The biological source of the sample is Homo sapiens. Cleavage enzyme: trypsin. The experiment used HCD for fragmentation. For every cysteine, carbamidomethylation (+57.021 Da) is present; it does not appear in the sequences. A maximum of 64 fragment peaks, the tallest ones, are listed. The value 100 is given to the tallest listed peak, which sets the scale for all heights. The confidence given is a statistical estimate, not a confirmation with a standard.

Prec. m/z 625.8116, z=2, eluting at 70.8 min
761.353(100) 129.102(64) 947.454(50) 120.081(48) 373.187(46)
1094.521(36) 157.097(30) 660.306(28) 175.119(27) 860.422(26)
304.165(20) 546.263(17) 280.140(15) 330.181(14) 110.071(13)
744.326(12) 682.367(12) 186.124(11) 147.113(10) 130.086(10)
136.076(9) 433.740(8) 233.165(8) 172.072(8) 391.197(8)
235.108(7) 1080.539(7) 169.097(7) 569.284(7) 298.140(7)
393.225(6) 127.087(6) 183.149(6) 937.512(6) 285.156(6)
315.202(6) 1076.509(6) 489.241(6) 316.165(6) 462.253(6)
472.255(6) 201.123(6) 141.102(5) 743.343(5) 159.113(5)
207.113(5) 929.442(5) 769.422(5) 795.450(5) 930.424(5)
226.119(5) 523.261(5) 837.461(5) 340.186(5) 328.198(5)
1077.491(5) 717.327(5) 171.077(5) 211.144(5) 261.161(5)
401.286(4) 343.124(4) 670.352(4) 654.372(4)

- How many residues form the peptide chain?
  A total of 11 residues.

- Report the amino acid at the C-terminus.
  Arginine, i.e. R.

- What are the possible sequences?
  1. [+43.0058]-IFSVTNGGQER (99%)

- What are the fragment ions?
  761.353 -> y7+, 129.102 -> a1+, 947.454 -> b9+, 120.081 -> F immonium, 373.187 -> b3-H2O+, 1094.521 -> y10+, 157.097 -> b1+, 660.306 -> y6+, 175.119 -> y1+, 860.422 -> y8+, 304.165 -> b2+, 546.263 -> y5+, 744.326 -> y7-NH3+, 172.072 -> internal-NG, 391.197 -> b3+, 235.108 -> internal-FS, 1076.509 -> b10+, 489.241 -> y4+, 472.255 -> b4-H2O+, 201.123 -> internal-VT, 743.343 -> y7-H2O+, 207.113 -> internal-FS-CO, 929.442 -> b9-H2O+, 930.424 -> b9-NH3+, 1077.491 -> y10-NH3+